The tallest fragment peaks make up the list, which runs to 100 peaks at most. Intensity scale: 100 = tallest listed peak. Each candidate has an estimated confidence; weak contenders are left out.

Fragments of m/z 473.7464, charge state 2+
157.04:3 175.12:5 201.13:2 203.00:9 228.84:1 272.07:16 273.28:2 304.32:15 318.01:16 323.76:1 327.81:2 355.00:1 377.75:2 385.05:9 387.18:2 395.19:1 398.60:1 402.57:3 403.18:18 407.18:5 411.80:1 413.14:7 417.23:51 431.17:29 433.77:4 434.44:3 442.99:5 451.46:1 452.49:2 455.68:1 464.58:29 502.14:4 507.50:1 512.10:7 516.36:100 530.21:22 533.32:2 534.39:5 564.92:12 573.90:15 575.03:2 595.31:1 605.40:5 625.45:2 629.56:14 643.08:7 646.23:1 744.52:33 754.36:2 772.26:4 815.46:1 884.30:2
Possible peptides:
  SDDIVIER 99%
Precursor mass error: +1.6 ppm | Backbone bonds with an ion: 6 of 7 | Protein: GTP cyclohydrolase 1 (folE, A0A1F2PDP8) | Organism: Acetobacterium wieringae | Precursor neutral mass: 945.478 Da
Fragment ions: y2 at 304.32 | y3 at 417.23 | y4 at 516.36 | y5 at 629.56 | y6 at 744.52 | b2 at 203.00 | b3 at 318.01 | b4 at 431.17 | b5 at 530.21 | b7 at 772.26 | y1-H2O at 157.04 | b4-H2O at 413.14 | b5-H2O at 512.10 | b6-H2O at 625.45 | b7-H2O at 754.36 | a4 at 403.18 | a5 at 502.14 | precursor-H2O(2+) at 464.58

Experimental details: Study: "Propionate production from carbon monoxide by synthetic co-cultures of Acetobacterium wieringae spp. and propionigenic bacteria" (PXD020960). Species in the dataset: Acetobacterium wieringae and Anaerotignum neopropionicum DSM 3847. Conditions of this sample: strain: Acetobacterium wieringae strain JM + Anaerotignum neopropionicum DSM 3847; material: cell pellet; treatment: carbon monoxide with 20 mM acetate; medium: basal medium with 1 mM formate, 0.1 g/L yeast extract, 20 mM acetate, CO/N2/CO2 (50:30:20) headspace; time: day 15; extract: SDS lysate, in-gel trypsin digest; fraction: gel slice 3. For digestion, trypsin was used. Mass spectrometer LTQ Orbitrap, fragmentation CID. Low-resolution MS/MS; allow 0.5 m/z on fragment masses.